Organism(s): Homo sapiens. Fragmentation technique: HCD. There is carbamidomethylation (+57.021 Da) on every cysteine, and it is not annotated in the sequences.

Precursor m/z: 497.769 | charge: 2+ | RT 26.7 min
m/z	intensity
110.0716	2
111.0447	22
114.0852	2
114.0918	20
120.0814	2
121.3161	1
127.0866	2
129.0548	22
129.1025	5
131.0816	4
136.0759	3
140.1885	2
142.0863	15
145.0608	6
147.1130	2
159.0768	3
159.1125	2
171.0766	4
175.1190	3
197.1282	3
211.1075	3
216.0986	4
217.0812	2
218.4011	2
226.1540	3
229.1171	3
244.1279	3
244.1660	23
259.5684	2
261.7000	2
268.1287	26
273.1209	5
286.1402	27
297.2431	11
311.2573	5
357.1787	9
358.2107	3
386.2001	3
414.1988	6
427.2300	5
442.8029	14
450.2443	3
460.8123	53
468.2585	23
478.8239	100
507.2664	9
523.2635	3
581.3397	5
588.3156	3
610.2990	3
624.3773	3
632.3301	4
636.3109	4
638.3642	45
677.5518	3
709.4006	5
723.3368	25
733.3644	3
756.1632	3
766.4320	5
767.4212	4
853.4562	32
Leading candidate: (ac)-VSGAGISHPK (prob. 0.99)
PTMs: acetylation on the N-terminus
Molecular formula: C43H71N13O14
Matched intensity: 45%
Protein: Zinc finger protein 18 (ZNF18, P17022)
Protein positions: 248-257
Observed mass: 993.523 Da
Order not fixed by the main ion series: S7-H8
Fragment ions: y1 = 147.1130; y2 = 244.1660; y4 = 468.2585; y5 = 581.3397; y6 = 638.3642; y7 = 709.4006; y9 = 853.4562; y9^2 = 427.2300; b1 = 142.0863; b2 = 229.1171; b3 = 286.1402; b4 = 357.1787; b5 = 414.1988; y1-18 = 129.1025; y2-18 = 226.1540; y4-18 = 450.2443; b2-18 = 211.1075; b3-18 = 268.1287; b8-18 = 733.3644; a1 = 114.0918; SG internal = 145.0608; SGA internal = 216.0986; SGAG internal = 273.1209; imm(H) = 110.0716